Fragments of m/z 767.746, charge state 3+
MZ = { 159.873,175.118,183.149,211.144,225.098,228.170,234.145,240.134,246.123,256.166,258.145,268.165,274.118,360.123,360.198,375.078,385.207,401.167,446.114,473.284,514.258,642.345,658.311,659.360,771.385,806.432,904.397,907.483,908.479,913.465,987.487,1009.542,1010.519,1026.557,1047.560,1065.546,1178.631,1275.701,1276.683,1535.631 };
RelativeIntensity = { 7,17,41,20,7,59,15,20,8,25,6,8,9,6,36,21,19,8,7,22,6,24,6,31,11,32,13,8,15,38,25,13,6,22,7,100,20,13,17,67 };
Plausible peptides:
* [Carbamidomethyl]-VVEKPSTDLPLGTTFWLGQR [70%]
What each peak is:
175.12	y1+
183.15	LP-CO internal
211.14	LP internal
228.17	a2+
240.13	EK-H2O internal
256.17	b2+
258.15	EK internal
268.17	PLG internal
360.20	y3+
385.21	b3+
401.17	PSTD internal
473.28	y4+
642.35	y5-NH3+
659.36	y5+
806.43	y6+
907.48	y7+
913.47	b8+
1026.56	b9+
1065.55	y9+
1178.63	y10+
1275.70	y11+
1276.68	b12-NH3+

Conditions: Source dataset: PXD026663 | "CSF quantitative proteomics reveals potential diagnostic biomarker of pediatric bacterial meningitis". The sample was prepared from Homo sapiens. Conditions of this sample: material: cerebrospinal fluid. The sample was digested using trypsin. The instrument in this experiment was Q Exactive. Fragments with a clear isotope pattern were recalculated as singly charged ions.